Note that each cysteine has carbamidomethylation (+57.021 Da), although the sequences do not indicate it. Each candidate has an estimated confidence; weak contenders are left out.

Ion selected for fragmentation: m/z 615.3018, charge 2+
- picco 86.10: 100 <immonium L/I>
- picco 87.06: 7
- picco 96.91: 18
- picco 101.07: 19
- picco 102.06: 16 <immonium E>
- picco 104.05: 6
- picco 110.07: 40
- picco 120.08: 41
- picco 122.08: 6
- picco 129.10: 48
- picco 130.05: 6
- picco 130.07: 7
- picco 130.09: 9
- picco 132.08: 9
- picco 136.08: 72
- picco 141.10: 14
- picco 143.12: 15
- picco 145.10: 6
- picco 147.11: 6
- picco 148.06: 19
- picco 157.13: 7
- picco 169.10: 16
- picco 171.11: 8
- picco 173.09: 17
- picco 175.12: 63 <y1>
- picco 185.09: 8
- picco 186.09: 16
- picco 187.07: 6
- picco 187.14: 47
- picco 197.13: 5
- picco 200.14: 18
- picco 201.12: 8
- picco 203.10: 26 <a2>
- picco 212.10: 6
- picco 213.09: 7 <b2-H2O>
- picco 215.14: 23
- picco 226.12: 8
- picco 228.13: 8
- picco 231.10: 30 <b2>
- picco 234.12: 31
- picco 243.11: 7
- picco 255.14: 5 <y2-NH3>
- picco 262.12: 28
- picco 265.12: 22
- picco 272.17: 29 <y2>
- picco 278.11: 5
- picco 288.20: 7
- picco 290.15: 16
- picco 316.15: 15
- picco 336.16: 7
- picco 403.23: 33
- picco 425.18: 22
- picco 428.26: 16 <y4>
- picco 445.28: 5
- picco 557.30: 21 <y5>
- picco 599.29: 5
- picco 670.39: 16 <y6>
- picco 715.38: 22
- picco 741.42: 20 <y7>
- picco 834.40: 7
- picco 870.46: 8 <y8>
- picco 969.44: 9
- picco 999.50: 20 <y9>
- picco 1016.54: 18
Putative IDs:
1. TEEEALEGVPR, secure, 99%
Modifications: none
Elemental formula: C51H84N14O21
Calculated monoisotopic mass: 1228.5935 Da
Precursor error: -3.7 ppm
Bond coverage: 8 of 10
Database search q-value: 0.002
Protein match: Anti-sigma factor antagonist (Osc7112_2171, K9VFC2)

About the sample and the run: Sampled organism(s): Phormidium sp. OSCR. Stable isotope probing with 13C-bicarbonate combined with metaproteomics was used to follow carbon transfer from the cyanobacterium Candidatus Phormidium alkaliphilum to heterotrophic members of an alkaliphilic soda-lake consortium. Cultures from a stirred photobioreactor received 2% 13C bicarbonate under a 16:8 h light:dark cycle. Samples were taken initially and at the end of each day and night over two days. Recorded for this sample: material: cell pellet; treatment: 13C-bicarbonate (2% 13C); setting: stirred photobioreactor, 16:8 h light:dark. Proteolytic enzyme: trypsin. Note that the data were acquired on Q Exactive with HCD fragmentation.